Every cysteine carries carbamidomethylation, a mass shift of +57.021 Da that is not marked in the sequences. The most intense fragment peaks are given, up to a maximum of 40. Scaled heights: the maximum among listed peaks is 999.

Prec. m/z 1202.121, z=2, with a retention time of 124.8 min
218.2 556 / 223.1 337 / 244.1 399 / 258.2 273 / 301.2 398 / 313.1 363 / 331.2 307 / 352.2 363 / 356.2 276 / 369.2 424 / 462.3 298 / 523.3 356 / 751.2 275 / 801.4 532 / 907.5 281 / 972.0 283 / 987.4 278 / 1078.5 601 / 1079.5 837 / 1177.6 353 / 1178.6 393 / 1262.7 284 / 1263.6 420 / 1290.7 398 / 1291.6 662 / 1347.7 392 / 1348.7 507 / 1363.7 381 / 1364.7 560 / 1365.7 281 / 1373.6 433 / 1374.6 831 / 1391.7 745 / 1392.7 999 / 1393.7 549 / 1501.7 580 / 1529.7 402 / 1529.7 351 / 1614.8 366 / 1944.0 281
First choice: SGISFVDRSEVLTHIGNEMLAK [0.90]
Mods: none
Matched intensity: 28%
Protein: PTS system galactitol-specific EIIA component (gatA, P69814)
Protein positions: 8-29
Protein's organism: Escherichia coli
Observed mass: 2402.227 Da
Order not fixed by the main ion series: S1-I3, S4-E10, H14-E18, A21-K22
Interpreted peaks: 1391.7: b13, 1078.5: b10, 218.2: y2, 1373.6: b13-H2O, 1290.7: b12, 313.1: y3-H2O, 1177.6: b11, 331.2: y3, 462.3: y4, 1262.7: a12, 972.0: b18++, 258.2: b3

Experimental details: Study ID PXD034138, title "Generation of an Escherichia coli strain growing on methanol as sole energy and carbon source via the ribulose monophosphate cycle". Species sampled: Escherichia coli. Sample conditions: material: cells. Proteolysis was carried out with trypsin. Acquisition was done on Orbitrap Fusion Lumos. MS2 resolution: low (0.5 m/z tolerance).